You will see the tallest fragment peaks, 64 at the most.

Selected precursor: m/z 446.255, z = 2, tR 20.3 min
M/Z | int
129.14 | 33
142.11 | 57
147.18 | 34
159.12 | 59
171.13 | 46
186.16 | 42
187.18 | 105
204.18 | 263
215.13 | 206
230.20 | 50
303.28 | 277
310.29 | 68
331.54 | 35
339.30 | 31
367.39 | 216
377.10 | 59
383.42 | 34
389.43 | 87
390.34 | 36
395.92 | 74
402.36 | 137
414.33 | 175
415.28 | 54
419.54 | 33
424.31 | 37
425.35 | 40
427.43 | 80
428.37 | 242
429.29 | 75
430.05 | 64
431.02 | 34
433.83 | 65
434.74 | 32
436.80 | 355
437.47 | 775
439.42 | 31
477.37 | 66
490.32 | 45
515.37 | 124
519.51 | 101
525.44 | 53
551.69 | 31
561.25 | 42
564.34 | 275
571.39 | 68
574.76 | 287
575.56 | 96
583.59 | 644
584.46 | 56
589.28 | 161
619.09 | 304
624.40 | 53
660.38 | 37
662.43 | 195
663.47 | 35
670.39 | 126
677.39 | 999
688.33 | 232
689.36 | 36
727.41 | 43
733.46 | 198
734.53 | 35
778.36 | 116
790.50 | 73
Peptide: TGAM[Oxidation]LVVGK
Confidence: confident
Could also be: nothing close
Chemical formula: C38H70N10O12S; Calculated monoisotopic mass: 890.4895 Da; Intensity explained: 40%; Cleavages seen: 8 of 8; Protein match: CUB domain-containing protein (A0A8W8LD51); Organism: Magallana gigas; Measured neutral mass: 890.495 Da; Residues the ladder does not order: none
Fragment assignments:
  147.18 y1+
  204.18 y2+
  303.28 y3+
  402.36 y4+
  515.37 y5+
  662.43 y6+
  733.46 y7+
  367.39 y7++
  790.50 y8+
  159.12 b2+
  230.20 b3+
  377.10 b4+
  490.32 b5+
  589.28 b6+
  688.33 b7+
  129.14 y1-H2O+
  186.16 y2-H2O+
  187.18 y2-NH3+
  571.39 b6-H2O+
  670.39 b7-H2O+
  727.41 b8-H2O+
  660.38 a7+
  437.47 precursor-H2O++
  663.47 y6+ isotope
  689.36 b7+ isotope
  734.53 y7+ isotope

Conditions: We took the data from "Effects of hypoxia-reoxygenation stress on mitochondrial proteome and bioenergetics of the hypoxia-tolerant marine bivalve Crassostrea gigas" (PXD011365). Source organism: Magallana gigas. Sample conditions: material: gill mitochondria. The enzyme used for digestion was trypsin. Fragmented by CID. MS2 resolution: low (0.5 m/z tolerance).